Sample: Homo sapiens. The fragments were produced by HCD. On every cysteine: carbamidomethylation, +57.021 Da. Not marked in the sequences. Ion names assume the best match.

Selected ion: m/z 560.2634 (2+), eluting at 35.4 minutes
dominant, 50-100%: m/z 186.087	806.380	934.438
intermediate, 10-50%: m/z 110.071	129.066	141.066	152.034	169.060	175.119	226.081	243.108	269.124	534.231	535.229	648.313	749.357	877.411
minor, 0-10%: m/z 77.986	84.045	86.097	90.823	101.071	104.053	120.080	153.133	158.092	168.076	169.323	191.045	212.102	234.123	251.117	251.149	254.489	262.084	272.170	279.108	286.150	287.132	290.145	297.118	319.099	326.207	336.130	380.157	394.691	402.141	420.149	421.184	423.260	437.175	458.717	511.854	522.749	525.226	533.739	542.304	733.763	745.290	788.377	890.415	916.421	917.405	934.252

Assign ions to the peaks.
84.045 = immonium Q-NH3, 86.097 = immonium L/I, 101.071 = immonium Q, 104.053 = immonium M, 129.066 = internal GA, 158.092 = a2, 168.076 = b2-H2O, 169.060 = b2-NH3, 175.119 = y1, 186.087 = b2, 226.081 = b3-NH3, 243.108 = b3, 287.132 = internal GAGT, 290.145 = y2, 297.118 = b4-NH3, 394.691 = y7-H2O++, 421.184 = y3, 458.717 = y9-H2O++, 522.749 = y10-H2O++, 535.229 = y4, 648.313 = y5, 749.357 = y6, 788.377 = y7-H2O, 806.380 = y7, 877.411 = y8, 916.421 = y9-H2O, 917.405 = y9-NH3, 934.438 = y9

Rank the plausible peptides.
GQGAGTLNMDR (0.99)

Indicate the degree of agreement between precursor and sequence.
Against the calculated m/z of 560.2642, the error is -1.4 ppm.

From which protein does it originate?
Cysteine and glycine-rich protein 2 (CSRP2, Q16527), residues 74 to 84.

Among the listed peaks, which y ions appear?
y1, y2, y3, y4, y5, y6, y7, y8 and y9.

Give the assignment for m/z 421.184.
It is y3 at m/z 421.184: the last 3 residues (MDR), charge 1+.